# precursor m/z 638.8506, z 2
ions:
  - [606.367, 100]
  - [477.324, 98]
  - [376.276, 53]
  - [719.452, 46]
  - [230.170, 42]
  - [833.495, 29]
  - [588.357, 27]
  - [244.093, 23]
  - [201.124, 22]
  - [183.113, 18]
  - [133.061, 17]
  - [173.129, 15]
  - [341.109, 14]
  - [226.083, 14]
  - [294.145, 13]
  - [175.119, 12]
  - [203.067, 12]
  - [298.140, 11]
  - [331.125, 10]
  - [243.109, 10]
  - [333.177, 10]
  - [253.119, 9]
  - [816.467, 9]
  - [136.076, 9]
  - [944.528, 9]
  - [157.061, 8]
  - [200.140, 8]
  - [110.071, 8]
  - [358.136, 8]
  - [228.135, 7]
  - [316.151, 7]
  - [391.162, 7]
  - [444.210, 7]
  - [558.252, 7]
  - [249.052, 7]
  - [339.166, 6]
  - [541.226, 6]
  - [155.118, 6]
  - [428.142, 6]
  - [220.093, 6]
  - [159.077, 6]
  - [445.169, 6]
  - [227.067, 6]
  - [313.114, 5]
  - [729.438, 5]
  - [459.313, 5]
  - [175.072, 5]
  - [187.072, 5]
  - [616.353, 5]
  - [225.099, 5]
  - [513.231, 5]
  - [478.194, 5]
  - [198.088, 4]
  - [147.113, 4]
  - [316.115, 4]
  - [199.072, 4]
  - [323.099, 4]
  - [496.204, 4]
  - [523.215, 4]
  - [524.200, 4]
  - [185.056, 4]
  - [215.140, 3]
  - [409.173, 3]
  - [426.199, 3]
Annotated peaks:
| m/z | ion |
|---|---|
| 376.276 | y1 +K[+229.1629] |
| 477.324 | y2 +T |
| 606.367 | y3 +E |
| 719.452 | y4 +L |
| 833.495 | y5 +N |
| 201.124 | b2 +LS |
| 316.151 | b3 +D |
| 444.210 | b4 +Q |
| 558.252 | b5 +N |
| 459.313 | y2-H2O |
| 588.357 | y3-H2O |
| 816.467 | y5-NH3 |
| 944.528 | y6-NH3 |
| 183.113 | b2-H2O |
| 298.140 | b3-H2O |
| 426.199 | b4-H2O |
| 541.226 | b5-NH3 |
| 173.129 | a2 |
| 175.072 | internal-SD-CO |
| 185.056 | internal-SD-H2O |
| 200.140 | internal-NL-CO |
| 203.067 | internal-SD |
| 228.135 | internal-NL |
| 243.109 | internal-QN |
| 244.093 | internal-DQ |
| 313.114 | internal-SDQ-H2O |
| 331.125 | internal-SDQ |
| 358.136 | internal-DQN |
| 445.169 | internal-SDQN |
| 230.170 | intact tag |
Candidate sequences:
1) LSDQNLETK[+229.1629] | confident
Molecular formula: C51[13C]4H94N13[15N]O20; Calculated mass: 1275.6873 Da; Share of listed intensity explained: 73%; Precursor neutral mass: 1275.687 Da; Order not fixed by the main ion series: L1-S2

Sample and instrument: The sample is from Drosophila melanogaster. The sample: extract: iPOND streptavidin pull-down of EdU-labelled nascent chromatin; multiplexed conditions: EdU pulse and thymidine chase replicates. The proteins were cleaved with trypsin. Ion dissociation was performed by HCD.